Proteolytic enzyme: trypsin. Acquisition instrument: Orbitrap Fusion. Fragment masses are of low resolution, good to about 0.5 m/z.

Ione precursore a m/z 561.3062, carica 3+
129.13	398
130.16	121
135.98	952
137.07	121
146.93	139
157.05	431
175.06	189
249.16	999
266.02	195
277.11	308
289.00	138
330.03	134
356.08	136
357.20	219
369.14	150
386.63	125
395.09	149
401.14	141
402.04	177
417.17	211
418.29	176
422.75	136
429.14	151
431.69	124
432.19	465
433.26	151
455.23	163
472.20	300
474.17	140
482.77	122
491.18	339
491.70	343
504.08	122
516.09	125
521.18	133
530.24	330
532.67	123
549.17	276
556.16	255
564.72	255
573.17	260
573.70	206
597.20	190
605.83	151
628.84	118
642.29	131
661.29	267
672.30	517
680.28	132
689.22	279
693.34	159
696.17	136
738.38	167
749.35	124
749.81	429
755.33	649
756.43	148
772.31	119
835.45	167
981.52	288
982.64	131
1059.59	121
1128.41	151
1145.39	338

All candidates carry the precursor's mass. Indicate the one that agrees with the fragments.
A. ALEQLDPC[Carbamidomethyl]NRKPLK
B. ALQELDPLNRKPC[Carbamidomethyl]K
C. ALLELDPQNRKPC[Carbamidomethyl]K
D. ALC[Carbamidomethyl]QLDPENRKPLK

Option D.

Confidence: firm, 99%
Fragment annotation: y1-H2O (129.13); y1 (146.93); a2 (157.05); y3 (357.20); b4-H2O or b8-H2O(2+) (455.23); y8(2+) (491.70); b9(2+) (521.18); y9(2+) (549.17); y10(2+) (605.83); y6-NH3 (738.38); y12(2+) (749.81); y6 (755.33); y6+i (756.43); y8 (981.52); y8+i (982.64)